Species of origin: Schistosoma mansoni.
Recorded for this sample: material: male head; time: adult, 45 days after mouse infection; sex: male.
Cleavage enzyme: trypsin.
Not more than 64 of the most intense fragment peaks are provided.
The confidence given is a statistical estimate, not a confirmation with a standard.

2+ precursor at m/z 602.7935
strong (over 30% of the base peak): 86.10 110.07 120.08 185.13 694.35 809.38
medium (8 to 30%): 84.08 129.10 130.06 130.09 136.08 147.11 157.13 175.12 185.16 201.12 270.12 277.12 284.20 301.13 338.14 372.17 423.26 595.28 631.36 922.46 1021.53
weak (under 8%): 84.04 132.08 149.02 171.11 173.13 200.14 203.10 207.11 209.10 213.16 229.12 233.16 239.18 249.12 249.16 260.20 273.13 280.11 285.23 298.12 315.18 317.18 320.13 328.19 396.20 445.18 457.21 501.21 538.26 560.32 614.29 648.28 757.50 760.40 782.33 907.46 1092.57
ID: (pyro)-QWFEAHYLK [0.99]
Molecular formula: C60H77N13O14
Theoretical neutral mass: 1203.5713 Da
Mass error: +1.0 ppm
Organism: Schistosoma mansoni
Stretches of unproven order: Q1-W2
Peak identities:
  120.08 immonium F
  86.10 immonium L/I
  110.07 immonium H
  147.11 y1
  270.12 a2
  84.08 immonium K-NH3
  129.10 y1-H2O
  136.08 immonium Y
  130.09 y1-NH3
  372.17 internal AHY
  277.12 internal FE
  301.13 internal HY
  338.14 internal EAH
  631.36 y5
  423.26 y3
  209.10 internal AH
  560.32 y4
  84.04 a1
  760.40 y6
  249.12 internal FE-CO
  298.12 b2
  782.33 b6
  260.20 y2
  445.18 b3
  273.13 internal HY-CO
  501.21 internal EAHY
  320.13 internal EAH-H2O
  907.46 y7
  280.11 b2-H2O
Probably co-isolated: LAVLDVGSFER (2+), giving y1 175.12, b2 185.13, b3 284.20, y4 538.26, y5 595.28, y6 694.35, y7 809.38, y8 922.46, y9 1021.53, y10 1092.57